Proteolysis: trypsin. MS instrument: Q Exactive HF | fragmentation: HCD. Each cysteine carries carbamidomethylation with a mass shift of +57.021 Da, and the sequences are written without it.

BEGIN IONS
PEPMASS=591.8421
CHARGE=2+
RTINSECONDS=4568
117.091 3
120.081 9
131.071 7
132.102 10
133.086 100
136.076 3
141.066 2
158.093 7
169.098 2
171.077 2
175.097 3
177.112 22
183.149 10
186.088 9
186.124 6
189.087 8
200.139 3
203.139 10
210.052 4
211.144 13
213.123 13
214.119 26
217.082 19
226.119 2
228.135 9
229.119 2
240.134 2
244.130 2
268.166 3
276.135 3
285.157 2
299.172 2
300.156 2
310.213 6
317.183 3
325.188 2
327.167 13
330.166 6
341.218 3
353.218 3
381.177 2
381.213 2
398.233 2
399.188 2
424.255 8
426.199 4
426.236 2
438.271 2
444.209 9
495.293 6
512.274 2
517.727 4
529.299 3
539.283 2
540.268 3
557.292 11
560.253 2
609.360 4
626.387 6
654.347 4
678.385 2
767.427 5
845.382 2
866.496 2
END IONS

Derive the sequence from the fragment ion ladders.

Neutral mass 1181.670 Da (precursor m/z 591.8421, 2+).

From a start of water plus a proton (19.018), the y ions read from the C-terminal end:
y1 132.102: +113.084 = L/I
y2 203.139: +71.037 = A
y3 317.183: +114.044 = N
y 626.387: +309.204 = residues not identified by this step
Remainder from the last y ion to MH+: 556.29 = residues not identified by this step

The b-ion series, read from the N-terminus, with a start of 1.007 (one proton):
b2 217.082: +216.075 = maybe D + T, or E + S; order not shown
b3 330.166: +113.084 = L/I
b4 444.209: +114.043 = N
b5 557.292: +113.083 = L/I
b6 654.347: +97.055 = P
b7 767.427: +113.080 = L/I
b8 866.496: +99.069 = V
Subtract the last b ion from the whole peptide (MH+, less water): 298.17 = residues not identified by this step

Combined: [216.075]LNLPLVNAL. These steps give only the mass of each gap. Mass does not tell L from I, so L stands for either.

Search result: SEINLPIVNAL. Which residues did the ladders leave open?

SE accounts for the 216.075 gap (calc. 216.075).
The whole peptide comes to 1181.666 Da, against 1181.670 measured.

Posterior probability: 99%
Peaks accounted for:
mz,ion
132.102,y1
203.139,y2
317.183,y3
626.387,y6
217.082,b2
330.166,b3
444.209,b4
557.292,b5
654.347,b6
767.427,b7
866.496,b8
299.172,y3-H2O
300.156,y3-NH3
609.360,y6-NH3
426.199,b4-H2O
539.283,b5-H2O
540.268,b5-NH3
189.087,a2
529.299,a5
285.157,int. VNA
310.213,int. PIV
325.188,int. NLP
341.218,int. INL
424.255,int. PIVN
438.271,int. INLP
495.293,int. PIVNA